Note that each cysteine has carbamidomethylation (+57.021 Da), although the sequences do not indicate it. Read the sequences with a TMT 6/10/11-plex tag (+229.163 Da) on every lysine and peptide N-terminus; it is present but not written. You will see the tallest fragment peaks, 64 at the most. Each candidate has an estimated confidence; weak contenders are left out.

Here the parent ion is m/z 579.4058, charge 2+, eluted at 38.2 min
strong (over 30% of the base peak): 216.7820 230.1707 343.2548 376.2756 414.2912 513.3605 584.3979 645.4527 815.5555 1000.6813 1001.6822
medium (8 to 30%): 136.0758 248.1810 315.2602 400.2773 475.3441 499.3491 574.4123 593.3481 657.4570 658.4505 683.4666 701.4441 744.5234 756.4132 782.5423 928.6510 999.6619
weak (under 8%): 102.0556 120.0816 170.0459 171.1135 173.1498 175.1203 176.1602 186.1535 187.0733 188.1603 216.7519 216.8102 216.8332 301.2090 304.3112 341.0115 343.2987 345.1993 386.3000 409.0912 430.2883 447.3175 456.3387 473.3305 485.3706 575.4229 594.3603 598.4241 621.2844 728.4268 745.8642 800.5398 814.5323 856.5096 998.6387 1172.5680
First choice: LAVAVVK, fairly high, 95% or IAVAVVK, very low, 5%
Mass alone cannot separate the I and L versions.
PTMs: only the fixed ones
Formula: C49[13C]8H102N10[15N]2O12
Calculated mass: 1156.7949 Da
Error: +1.8 ppm
Matched intensity: 55%
Cleavages seen: 6 of 6
What each peak is, taking the likeliest candidate: 376.2756 y1+, 475.3441 y2+, 574.4123 y3+, 645.4527 y4+, 744.5234 y5+, 815.5555 y6+, 343.2548 b1+, 414.2912 b2+, 513.3605 b3+, 584.3979 b4+, 683.4666 b5+, 782.5423 b6+, 315.2602 a1+, 386.3000 a2+, 485.3706 a3+, 171.1135 internal-AV, 230.1707 cleaved tag

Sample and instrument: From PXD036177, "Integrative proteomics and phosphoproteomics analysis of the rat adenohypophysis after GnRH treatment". Organism: Rattus norvegicus. The sample: material: adenohypophysis; multiplexed conditions: negative control and GnRH (gonadorelin) treated. The digest was prepared with trypsin. Acquired on Q Exactive HF with HCD.